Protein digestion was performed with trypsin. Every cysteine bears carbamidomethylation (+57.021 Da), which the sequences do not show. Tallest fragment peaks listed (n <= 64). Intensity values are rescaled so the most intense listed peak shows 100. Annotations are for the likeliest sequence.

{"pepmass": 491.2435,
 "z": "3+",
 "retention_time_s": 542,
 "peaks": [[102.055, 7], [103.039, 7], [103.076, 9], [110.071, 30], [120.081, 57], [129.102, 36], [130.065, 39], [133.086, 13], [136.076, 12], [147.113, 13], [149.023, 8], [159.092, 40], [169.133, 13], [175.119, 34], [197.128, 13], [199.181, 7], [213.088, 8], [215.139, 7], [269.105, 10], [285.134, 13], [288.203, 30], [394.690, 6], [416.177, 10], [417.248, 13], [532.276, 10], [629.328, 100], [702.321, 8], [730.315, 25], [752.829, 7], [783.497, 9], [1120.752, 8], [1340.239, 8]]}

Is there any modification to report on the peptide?
No modifications to list.

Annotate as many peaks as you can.
175.119 = y1 | 288.203 = y2 | 417.248 = y3 | 532.276 = y4 | 629.328 = y5 | 285.134 = b2 | 416.177 = b3 | 730.315 = b5 | 702.321 = a5 | 213.088 = int. PD | 102.055 = imm E | 110.071 = imm H | 120.081 = imm F | 159.092 = imm W

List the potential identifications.
FHMQWLPDELR, 99%

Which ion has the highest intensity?
That peak, m/z 629.328, is y5: the last 5 residues (PDELR), charge 1+.

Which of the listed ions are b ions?
b2, b3 and b5.